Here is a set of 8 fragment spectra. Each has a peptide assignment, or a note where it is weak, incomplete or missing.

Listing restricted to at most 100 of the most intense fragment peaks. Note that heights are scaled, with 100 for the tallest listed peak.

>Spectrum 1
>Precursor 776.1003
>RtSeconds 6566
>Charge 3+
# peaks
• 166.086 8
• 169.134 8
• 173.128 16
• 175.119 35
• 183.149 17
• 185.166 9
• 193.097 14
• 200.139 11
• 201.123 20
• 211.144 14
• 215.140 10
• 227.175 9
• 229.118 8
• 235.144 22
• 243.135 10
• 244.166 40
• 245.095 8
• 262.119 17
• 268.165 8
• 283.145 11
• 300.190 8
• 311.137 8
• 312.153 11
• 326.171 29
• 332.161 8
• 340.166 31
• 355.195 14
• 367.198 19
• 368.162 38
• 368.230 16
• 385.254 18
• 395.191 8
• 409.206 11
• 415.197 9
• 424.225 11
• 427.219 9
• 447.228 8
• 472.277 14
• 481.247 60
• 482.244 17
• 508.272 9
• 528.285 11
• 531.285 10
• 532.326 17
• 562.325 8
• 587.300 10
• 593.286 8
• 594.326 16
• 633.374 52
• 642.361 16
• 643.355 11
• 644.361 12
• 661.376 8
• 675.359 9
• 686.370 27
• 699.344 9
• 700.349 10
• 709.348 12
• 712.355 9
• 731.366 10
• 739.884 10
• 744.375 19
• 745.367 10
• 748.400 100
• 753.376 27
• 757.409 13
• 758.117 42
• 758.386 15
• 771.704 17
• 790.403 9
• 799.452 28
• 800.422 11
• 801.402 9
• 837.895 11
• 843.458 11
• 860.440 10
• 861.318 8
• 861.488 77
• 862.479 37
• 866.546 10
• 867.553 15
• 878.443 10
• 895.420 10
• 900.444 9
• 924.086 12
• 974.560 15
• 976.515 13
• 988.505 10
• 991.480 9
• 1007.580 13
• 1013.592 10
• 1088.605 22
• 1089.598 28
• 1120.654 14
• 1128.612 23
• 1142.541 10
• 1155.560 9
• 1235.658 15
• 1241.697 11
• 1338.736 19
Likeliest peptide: YVSLVM(ox)PVALFNLIDTFPLR with an M+2 precursor (very high)
Molecular formula: C111H174N24O28S
Theoretical neutral mass: 2323.2650 Da
Backbone bonds with an ion: 12 of 19
Protein: Sushi repeat-containing protein SRPX (SRPX, P78539)
Fragment annotation:
| m/z | ion |
|---|---|
| 175.119 | y1 |
| 235.144 | a2 |
| 268.165 | int. PVA |
| 300.190 | int. VSL |
| 332.161 | b3-H2O |
| 368.230 | y3-NH3 |
| 385.254 | y3 |
| 415.197 | int. M(ox)PVA |
| 447.228 | int. SLVM(ox) |
| 532.326 | y4 |
| 562.325 | b5 |
| 633.374 | y5 |
| 642.361 | int. PVALFN |
| 709.348 | b6 |
| 731.366 | y6-NH3 |
| 748.400 | y6 |
| 799.452 | y14-H2O++ |
| 843.458 | y7-H2O |
| 861.488 | y7 |
| 974.560 | y8 |
| 976.515 | b9 |
| 1088.605 | y9 |
| 1089.598 | b10 |
| 1235.658 | y10 |

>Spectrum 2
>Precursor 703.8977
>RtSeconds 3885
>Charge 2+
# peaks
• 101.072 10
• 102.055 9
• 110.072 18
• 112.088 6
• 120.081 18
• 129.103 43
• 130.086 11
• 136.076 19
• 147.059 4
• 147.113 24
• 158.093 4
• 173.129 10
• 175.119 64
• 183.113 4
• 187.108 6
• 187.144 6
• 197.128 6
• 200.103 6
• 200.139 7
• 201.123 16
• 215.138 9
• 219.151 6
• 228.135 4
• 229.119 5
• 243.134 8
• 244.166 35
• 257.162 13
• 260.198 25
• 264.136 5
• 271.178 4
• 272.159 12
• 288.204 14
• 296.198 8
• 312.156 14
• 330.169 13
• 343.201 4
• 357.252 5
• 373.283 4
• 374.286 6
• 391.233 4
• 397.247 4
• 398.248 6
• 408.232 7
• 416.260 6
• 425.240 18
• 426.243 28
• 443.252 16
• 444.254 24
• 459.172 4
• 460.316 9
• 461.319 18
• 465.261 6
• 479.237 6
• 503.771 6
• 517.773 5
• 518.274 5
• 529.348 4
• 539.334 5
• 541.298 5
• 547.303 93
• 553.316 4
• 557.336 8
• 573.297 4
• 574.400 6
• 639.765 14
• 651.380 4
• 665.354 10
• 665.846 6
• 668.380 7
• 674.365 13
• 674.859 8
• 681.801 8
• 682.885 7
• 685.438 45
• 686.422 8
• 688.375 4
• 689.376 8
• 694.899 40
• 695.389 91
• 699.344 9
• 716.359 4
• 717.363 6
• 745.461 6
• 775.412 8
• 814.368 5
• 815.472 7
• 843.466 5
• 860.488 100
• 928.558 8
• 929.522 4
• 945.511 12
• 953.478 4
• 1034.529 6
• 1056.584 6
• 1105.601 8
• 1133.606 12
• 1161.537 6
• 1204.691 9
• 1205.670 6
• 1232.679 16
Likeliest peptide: QYK(me3)GIIDC(pam)VVR (high)
Molecular formula: C63H107N17O17S
Theoretical neutral mass: 1405.7752 Da
Backbone bonds with an ion: 7 of 10
Fragment annotation:
| m/z | ion |
|---|---|
| 101.072 | a1 |
| 112.088 | immonium R-NH3 |
| 136.076 | immonium Y |
| 158.093 | y1-NH3 |
| 175.119 | y1 |
| 201.123 | int. ID-CO |
| 229.119 | int. ID |
| 257.162 | y2-NH3 |
| 264.136 | a2 |
| 391.233 | int. YK(me3)G |
| 444.254 | b3-H2O |
| 517.773 | b8++ |
| 518.274 | b8++ isotope |
| 547.303 | y4 |
| 694.899 | p-H2O++ |
| 695.389 | p-NH3++ |
| 745.461 | b6 |
| 775.412 | y6 |
| 843.466 | b7-NH3 |
| 860.488 | b7 |
| 945.511 | y8 |
| 1034.529 | b8 |
| 1105.601 | a9 |
| 1133.606 | b9 |
| 1232.679 | b10 |

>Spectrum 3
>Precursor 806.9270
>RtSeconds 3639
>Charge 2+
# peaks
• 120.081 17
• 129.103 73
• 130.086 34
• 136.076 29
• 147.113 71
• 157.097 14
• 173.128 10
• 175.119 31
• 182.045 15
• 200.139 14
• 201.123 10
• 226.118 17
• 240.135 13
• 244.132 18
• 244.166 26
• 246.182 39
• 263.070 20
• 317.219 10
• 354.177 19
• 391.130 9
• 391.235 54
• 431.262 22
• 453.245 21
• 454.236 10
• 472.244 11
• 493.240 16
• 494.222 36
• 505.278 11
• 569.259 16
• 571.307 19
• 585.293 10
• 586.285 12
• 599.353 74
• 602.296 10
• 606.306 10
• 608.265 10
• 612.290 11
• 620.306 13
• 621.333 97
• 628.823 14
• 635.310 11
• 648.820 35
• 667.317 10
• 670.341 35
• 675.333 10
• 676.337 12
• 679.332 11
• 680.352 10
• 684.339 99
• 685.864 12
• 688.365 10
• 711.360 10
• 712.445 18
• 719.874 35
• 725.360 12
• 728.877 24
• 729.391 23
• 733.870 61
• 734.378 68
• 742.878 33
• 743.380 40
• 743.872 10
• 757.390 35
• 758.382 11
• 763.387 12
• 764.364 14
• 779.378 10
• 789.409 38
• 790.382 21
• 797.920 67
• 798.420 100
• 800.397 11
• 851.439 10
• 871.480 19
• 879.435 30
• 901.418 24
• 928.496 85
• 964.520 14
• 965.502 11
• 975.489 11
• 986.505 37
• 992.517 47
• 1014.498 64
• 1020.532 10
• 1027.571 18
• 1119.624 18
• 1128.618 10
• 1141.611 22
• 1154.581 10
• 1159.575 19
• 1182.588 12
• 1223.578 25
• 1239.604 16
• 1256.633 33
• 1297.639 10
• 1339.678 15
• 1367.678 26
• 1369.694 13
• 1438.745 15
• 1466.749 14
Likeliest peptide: unassigned

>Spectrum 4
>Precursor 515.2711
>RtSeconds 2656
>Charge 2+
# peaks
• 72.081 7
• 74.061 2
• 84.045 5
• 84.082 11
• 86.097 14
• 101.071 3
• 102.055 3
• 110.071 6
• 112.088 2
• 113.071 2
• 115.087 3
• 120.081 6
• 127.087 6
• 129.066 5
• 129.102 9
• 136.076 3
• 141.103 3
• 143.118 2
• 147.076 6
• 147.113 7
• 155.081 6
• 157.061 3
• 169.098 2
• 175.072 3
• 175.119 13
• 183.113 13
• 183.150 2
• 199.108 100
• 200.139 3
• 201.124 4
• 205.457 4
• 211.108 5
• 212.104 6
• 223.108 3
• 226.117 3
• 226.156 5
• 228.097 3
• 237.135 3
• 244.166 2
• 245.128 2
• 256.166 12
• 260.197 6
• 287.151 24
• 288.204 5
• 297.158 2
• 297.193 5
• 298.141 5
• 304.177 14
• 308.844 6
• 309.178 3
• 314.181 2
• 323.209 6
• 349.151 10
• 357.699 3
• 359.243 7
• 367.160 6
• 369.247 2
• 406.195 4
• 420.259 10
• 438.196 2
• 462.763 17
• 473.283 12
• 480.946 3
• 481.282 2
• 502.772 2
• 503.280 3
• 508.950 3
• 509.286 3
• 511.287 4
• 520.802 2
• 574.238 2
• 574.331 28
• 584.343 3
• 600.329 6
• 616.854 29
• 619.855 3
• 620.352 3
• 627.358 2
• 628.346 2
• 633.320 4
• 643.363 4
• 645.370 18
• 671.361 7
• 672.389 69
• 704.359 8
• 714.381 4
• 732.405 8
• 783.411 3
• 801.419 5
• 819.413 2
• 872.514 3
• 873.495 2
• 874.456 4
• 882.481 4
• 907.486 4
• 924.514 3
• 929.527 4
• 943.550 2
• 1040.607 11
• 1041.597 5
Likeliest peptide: EVSS(-h2o)ATNALR (low); or EVS(-h2o)SATNALR (very low)
Too few site-determining ions to place the modification firmly.
Protein: U1 small nuclear ribonucleoprotein A (SNRPA, P09012)
Fragment annotation (best match):
| m/z | ion |
|---|---|
| 72.081 | immonium V |
| 74.061 | immonium T |
| 84.045 | immonium E-H2O |
| 86.097 | immonium L/I |
| 102.055 | a1 |
| 112.088 | immonium R-NH3 |
| 175.119 | y1 |
| 201.124 | a2 |
| 211.108 | b2-H2O |
| 228.097 | int. SS(-h2o)A |
| 288.204 | y2 |
| 298.141 | b3-H2O |
| 314.181 | y6-H2O++ |
| 357.699 | y7++ |
| 359.243 | y3 |
| 367.160 | b4-H2O |
| 438.196 | b5-H2O |
| 473.283 | y4 |
| 574.331 | y5 |
| 627.358 | y6-H2O |
| 628.346 | y6-NH3 |
| 645.370 | y6 |
| 714.381 | y7 |
| 783.411 | y8-H2O |
| 801.419 | y8 |
| 882.481 | y9-H2O |

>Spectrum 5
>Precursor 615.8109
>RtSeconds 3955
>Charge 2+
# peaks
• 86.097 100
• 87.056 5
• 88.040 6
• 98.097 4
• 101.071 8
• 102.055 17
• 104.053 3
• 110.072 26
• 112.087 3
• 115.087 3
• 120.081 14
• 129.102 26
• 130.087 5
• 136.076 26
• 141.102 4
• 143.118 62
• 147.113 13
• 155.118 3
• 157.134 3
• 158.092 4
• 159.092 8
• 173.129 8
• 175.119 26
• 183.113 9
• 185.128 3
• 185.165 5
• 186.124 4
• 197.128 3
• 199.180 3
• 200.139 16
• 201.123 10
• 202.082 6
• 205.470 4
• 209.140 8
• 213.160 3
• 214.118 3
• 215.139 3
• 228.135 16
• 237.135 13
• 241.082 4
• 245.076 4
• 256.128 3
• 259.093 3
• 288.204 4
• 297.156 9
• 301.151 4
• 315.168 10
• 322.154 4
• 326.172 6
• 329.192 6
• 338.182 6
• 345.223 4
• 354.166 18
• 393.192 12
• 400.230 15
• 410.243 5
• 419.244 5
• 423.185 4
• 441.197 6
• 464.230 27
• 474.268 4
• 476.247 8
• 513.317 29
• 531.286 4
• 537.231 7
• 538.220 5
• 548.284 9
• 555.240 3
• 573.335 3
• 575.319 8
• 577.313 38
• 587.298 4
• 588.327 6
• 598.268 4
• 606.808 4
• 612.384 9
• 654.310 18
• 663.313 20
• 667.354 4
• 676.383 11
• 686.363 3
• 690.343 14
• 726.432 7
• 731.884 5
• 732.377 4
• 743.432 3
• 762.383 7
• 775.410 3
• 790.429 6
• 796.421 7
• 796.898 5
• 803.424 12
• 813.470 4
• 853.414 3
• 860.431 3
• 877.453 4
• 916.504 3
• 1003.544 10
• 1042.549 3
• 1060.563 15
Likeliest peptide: (pyro)-EELSNVLAAM(ox)R (moderate)
Fragment annotation:
| m/z | ion |
|---|---|
| 86.097 | immonium L/I |
| 87.056 | immonium N |
| 102.055 | immonium E |
| 104.053 | immonium M |
| 112.087 | immonium R-NH3 |
| 158.092 | y1-NH3 |
| 175.119 | y1 |
| 241.082 | b2 |
| 297.156 | int. LSN-H2O |
| 301.151 | int. SNV |
| 315.168 | int. LSN |
| 322.154 | y2 |
| 326.172 | a3 |
| 329.192 | y3-CH4SO |
| 354.166 | b3 |
| 393.192 | y3 |
| 400.230 | y4-CH4SO |
| 423.185 | b4-H2O |
| 441.197 | b4 |
| 464.230 | y4 |
| 513.317 | y5-CH4SO |
| 537.231 | b5-H2O |
| 538.220 | b5-NH3 |
| 555.240 | b5 |
| 577.313 | y5 |
| 606.808 | p-H2O++ |
| 612.384 | y6-CH4SO |
| 654.310 | b6 |
| 676.383 | y6 |
| 790.429 | y7 |
| 860.431 | y8-NH3 |
| 877.453 | y8 |

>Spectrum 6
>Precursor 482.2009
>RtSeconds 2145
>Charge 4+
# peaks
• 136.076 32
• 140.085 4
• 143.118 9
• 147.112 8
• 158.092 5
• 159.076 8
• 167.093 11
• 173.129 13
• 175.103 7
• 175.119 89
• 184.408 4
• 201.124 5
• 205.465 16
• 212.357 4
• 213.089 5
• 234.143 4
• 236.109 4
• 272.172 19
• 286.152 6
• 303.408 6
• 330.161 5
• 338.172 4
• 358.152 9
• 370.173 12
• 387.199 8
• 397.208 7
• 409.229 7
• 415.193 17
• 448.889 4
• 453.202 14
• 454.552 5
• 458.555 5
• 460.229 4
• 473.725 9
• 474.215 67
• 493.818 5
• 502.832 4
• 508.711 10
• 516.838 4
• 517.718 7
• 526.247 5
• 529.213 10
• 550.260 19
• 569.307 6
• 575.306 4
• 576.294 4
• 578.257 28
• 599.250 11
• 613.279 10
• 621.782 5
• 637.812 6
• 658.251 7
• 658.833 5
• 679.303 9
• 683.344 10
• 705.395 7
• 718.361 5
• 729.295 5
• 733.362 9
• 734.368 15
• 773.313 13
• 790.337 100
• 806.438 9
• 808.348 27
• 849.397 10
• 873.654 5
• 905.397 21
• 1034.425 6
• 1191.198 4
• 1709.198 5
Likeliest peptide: (cam)-HYNGEAYEDDEHHPR (moderate)
Fragment annotation:
| m/z | ion |
|---|---|
| 136.076 | immonium Y |
| 158.092 | y1-NH3 |
| 167.093 | a1 |
| 175.119 | y1 |
| 272.172 | y2 |
| 330.161 | a2 |
| 338.172 | y5++ |
| 358.152 | b2 |
| 409.229 | y3 |
| 453.202 | y7++ |
| 508.711 | y8-H2O++ |
| 517.718 | y8++ |
| 529.213 | b4 |
| 599.250 | y9++ |
| 658.251 | b5 |
| 729.295 | b6 |
| 905.397 | y7 |
| 1034.425 | y8 |

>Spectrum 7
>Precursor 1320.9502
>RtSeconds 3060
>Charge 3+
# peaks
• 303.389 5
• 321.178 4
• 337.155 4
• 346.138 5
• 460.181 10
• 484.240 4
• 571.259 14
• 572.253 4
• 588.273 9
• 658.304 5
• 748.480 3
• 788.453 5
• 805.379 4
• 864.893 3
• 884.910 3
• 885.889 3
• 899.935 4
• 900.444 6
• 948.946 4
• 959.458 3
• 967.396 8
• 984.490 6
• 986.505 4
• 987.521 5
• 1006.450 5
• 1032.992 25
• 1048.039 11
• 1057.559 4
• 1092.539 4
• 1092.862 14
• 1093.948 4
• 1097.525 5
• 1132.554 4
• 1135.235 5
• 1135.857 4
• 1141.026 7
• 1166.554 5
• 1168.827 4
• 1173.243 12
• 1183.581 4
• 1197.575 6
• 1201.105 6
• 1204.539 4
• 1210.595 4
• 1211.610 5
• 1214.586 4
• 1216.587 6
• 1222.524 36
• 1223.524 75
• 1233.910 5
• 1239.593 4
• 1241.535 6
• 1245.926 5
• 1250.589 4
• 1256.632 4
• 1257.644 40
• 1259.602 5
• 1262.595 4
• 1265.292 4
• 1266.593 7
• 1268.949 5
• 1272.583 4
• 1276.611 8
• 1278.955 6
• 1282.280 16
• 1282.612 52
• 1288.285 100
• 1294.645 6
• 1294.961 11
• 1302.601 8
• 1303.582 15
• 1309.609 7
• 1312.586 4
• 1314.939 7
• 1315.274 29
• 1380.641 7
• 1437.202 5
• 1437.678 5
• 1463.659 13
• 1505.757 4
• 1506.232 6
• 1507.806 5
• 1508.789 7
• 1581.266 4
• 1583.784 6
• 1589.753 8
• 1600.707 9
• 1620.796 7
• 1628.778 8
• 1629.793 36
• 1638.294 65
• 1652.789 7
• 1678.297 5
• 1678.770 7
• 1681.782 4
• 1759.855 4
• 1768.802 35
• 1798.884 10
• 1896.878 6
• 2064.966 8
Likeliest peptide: S(ph)FENKPPAHIAASHLSEPAKPAHSQNQSNFSSYSSK (very high)
Molecular formula: C169H255N50O59P
Theoretical neutral mass: 3959.8228 Da
Backbone bonds with an ion: 21 of 35
Protein: Tight junction protein 1 (TJP1, Q07157)
Fragment annotation:
| m/z | ion |
|---|---|
| 321.178 | y3 |
| 346.138 | b3-H3PO4 |
| 460.181 | b4-H3PO4 |
| 484.240 | y4 |
| 588.273 | b5-H3PO4 |
| 658.304 | y6 |
| 805.379 | y7 |
| 884.910 | y16++ |
| 899.935 | b17-H3PO4++ |
| 900.444 | b17-H3PO4++ isotope |
| 948.946 | b17++ |
| 1006.450 | y9 |
| 1032.992 | b19++ |
| 1048.039 | b20-H3PO4++ |
| 1097.525 | y20++ |
| 1141.026 | y21++ |
| 1173.243 | y33+++ |
| 1197.575 | y22++ |
| 1265.292 | y35+++ |
| 1272.583 | b11 |
| 1288.285 | p-H3PO4+++ |
| 1309.609 | y24++ |
| 1314.939 | p-H2O+++ |
| 1315.274 | p-NH3+++ |
| 1380.641 | y26++ |
| 1437.202 | y27++ |
| 1463.659 | y13 |
| 1581.266 | y30-NH3++ |
| 1589.753 | y30++ |
| 1600.707 | y14 |
| 1629.793 | y31-NH3++ |
| 1638.294 | y31++ |
| 1768.802 | y16 |
| 1798.884 | b17-H3PO4 |
| 1896.878 | b17 |
| 2064.966 | b19 |

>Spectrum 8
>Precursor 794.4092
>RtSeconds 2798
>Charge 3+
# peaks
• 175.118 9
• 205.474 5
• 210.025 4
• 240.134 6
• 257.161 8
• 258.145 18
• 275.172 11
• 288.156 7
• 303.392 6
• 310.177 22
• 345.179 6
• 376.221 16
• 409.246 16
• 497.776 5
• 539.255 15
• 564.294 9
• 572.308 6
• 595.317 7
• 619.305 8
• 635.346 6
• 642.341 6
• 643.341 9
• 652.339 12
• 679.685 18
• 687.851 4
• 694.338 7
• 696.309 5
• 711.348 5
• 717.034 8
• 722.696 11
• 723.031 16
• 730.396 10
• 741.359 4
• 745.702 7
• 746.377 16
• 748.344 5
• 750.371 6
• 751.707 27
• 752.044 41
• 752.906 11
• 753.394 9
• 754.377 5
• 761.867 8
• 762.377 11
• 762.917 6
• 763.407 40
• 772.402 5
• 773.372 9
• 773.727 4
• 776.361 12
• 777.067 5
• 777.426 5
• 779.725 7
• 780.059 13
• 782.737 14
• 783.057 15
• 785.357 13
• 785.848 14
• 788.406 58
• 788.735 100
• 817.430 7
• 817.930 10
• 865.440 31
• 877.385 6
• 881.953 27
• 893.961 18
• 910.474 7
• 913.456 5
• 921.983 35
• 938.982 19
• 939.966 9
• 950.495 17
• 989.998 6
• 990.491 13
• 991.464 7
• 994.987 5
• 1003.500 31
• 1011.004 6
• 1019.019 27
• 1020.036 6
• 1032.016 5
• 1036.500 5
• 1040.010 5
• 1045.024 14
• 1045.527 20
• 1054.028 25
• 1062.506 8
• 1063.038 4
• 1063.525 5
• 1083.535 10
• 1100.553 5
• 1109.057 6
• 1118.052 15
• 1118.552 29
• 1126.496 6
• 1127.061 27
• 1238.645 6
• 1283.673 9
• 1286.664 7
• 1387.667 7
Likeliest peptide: no reliable match

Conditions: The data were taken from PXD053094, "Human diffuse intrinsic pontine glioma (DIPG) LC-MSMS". Sample species: Homo sapiens. Experimental condition: material: anti-Flag immunoprecipitate from whole-cell lysate; extract: Flag affinity pull-down, SDS-PAGE gel bands. Peptides were generated by digestion with trypsin. Fragmentation by HCD; spectra measured on Q Exactive HF.